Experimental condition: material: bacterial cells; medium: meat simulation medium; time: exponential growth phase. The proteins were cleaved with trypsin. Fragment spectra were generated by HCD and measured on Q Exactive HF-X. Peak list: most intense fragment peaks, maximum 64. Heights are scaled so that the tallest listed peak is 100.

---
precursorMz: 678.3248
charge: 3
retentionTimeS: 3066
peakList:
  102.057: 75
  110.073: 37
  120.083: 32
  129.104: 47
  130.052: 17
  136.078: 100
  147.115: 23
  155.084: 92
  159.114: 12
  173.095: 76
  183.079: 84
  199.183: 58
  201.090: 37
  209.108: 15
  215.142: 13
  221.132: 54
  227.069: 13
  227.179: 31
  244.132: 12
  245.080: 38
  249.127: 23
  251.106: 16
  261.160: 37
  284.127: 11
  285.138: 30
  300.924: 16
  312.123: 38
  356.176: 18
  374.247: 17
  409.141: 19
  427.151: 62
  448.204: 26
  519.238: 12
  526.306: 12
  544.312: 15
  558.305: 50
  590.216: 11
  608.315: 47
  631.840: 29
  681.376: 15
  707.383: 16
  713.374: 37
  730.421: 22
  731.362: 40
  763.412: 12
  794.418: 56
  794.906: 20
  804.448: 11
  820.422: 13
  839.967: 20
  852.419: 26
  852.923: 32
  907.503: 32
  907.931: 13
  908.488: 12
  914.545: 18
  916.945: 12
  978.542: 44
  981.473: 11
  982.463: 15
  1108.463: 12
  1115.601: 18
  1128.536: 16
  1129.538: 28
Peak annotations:
y1	147.115
y2	261.160
y3	374.247
y5	608.315
y6	707.383
y7	794.418
y8	907.503
y9	978.542
y10	1115.601
y10++	558.305
y11++	631.840
y12++	713.374
y13++	794.906
y14++	852.419
y15++	916.945
b2	201.090
y1-H2O	129.104
y2-NH3	244.132
y7-CH4SO	730.421
y9-CH4SO	914.545
y10-CH4SO++	526.306
y12-CH4SO++	681.376
y14-CH4SO++	820.422
y15-H2O++	907.931
b2-H2O	183.079
b3-H2O	312.123
b4-H2O	427.151
b5-H2O	590.216
a1	102.057
a2	173.095
internal HA	209.108
internal ED-H2O	227.069
internal ED	245.080
internal FH	285.138
internal FHA	356.176
internal YFH	448.204
internal YFHA	519.238
imm(H)	110.073
imm(F)	120.083
imm(Y)	136.078
y14++ M+1	852.923
Best hit: EAEDYYFHALSVSM(ox)LNK (prob. 99%)
Modified residues: oxidation on M14
Calculated monoisotopic mass: 2031.9248 Da
Error: +13.6 ppm
Intensity explained: 71%
Bond coverage: 14 of 16
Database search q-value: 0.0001
Protein: Helix-turn-helix transcriptional regulator (RAK27_03760, A0AAW9JW89)
Residues the ladder does not order: E1-A2, S13-M14